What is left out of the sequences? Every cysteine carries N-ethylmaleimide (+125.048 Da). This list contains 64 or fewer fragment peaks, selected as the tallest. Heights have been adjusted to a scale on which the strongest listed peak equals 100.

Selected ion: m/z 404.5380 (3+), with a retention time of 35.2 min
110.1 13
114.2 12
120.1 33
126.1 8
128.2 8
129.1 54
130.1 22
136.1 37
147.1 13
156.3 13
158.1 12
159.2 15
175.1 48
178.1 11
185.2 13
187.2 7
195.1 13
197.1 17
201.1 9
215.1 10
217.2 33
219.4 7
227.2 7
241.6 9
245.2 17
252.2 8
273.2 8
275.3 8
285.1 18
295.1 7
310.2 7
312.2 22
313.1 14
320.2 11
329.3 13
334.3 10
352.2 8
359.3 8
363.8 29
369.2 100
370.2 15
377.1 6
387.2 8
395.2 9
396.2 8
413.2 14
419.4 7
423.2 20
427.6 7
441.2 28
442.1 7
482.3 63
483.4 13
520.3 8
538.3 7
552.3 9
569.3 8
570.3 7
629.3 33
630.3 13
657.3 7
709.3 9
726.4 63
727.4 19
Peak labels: y_1 175.1, y_2 312.2, y_3 369.2, y_3(2+) 185.2, y_4 482.3, y_4(2+) 241.6, y_5 629.3, y_6 726.4, y_6(2+) 363.8, y_1-17 158.1, y_2-17 295.1, y_3-17 352.2, b_6-18(2+) 413.2, a_1 201.1, Imm-H 110.1, Imm-F 120.1, y_3 13C 370.2, y_4 13C 483.4, y_5 13C 630.3, y_6 13C 727.4
Potential peptides:
#1 CEKPFLGHR (99%)
Calculated mass: 1210.5917 Da
Error: +0.4 ppm
Bond coverage: 6 of 8

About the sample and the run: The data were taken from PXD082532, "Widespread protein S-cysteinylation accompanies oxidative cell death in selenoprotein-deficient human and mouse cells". Organisms in this study: Homo sapiens and Mus musculus. Conditions of this sample: extract: in-gel tryptic digest. Protease: trypsin. Recorded with HCD fragmentation (instrument: Orbitrap Fusion Lumos). Fragment tolerance: 0.5 m/z.